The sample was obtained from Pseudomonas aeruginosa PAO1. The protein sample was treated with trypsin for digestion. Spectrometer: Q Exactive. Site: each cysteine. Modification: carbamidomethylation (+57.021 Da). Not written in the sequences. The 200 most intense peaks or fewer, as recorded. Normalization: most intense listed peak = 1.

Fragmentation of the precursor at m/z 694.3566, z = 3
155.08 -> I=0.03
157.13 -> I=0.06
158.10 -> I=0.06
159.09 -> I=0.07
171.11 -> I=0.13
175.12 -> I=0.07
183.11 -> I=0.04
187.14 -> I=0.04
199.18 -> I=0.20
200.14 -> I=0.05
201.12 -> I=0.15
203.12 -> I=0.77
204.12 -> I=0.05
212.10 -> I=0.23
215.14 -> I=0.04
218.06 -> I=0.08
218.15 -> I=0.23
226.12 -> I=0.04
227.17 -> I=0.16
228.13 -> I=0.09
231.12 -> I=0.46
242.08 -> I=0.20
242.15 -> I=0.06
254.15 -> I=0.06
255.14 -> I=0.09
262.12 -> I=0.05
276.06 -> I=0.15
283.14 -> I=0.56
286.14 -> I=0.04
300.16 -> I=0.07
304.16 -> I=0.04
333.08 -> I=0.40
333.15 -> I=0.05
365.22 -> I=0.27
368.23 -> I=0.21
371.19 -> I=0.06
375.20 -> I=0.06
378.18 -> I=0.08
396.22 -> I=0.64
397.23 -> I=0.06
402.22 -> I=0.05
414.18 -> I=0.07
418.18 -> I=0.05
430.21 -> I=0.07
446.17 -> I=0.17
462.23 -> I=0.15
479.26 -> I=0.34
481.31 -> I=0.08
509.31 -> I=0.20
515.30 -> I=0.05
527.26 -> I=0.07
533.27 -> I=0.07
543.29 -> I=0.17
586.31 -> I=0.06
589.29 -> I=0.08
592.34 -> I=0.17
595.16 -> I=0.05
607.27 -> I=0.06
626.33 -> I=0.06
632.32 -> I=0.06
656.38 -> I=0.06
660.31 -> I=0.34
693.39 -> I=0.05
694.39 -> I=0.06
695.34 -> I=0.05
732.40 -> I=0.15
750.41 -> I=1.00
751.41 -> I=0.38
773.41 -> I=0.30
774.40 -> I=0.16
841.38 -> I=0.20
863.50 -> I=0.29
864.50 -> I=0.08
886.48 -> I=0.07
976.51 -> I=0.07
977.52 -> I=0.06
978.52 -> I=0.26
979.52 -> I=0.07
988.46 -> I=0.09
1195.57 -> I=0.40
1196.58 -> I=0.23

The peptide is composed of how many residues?
Residue count: 20.

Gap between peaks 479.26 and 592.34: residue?
The interval measures 113.08 and matches leucine or isoleucine (L/I), residue mass 113.08.

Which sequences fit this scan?
- MVFPGGALIGCDLGTLNFAK (secure, 99%)

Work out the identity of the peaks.
155.08 -> internal PG, 171.11 -> internal IG, 183.11 -> y3 2+, 187.14 -> internal TL-CO, 199.18 -> internal LI-CO, 200.14 -> y2-H2O, 201.12 -> y2-NH3, 203.12 -> a2, 204.12 -> a2 isotope, 212.10 -> internal PGG, 215.14 -> internal TL, 218.06 -> internal GC, 218.15 -> y2, 227.17 -> internal LI, 228.13 -> internal LN, 231.12 -> b2, 242.15 -> internal GAL, 262.12 -> internal NF, 276.06 -> internal CD, 283.14 -> internal PGGA, 286.14 -> internal DLG, 333.08 -> internal GCD, 333.15 -> internal NFA, 365.22 -> y3, 375.20 -> internal LNF, 378.18 -> b3, 396.22 -> internal PGGAL, 397.23 -> internal PGGAL isotope, 446.17 -> internal IGCD, 462.23 -> y4-NH3, 479.26 -> y4, 509.31 -> internal PGGALI, 589.29 -> y11-H2O 2+, 592.34 -> y5, 632.32 -> a7, 660.31 -> b7, 732.40 -> y7-H2O, 750.41 -> y7, 751.41 -> y7 isotope, 773.41 -> b8, 863.50 -> y8, 864.50 -> y8 isotope, 886.48 -> b9, 978.52 -> y9, 979.52 -> y9 isotope, 1195.57 -> y11, 1196.58 -> y11 isotope

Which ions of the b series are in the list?
b2, b3, b7, b8 and b9.

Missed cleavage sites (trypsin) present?
None.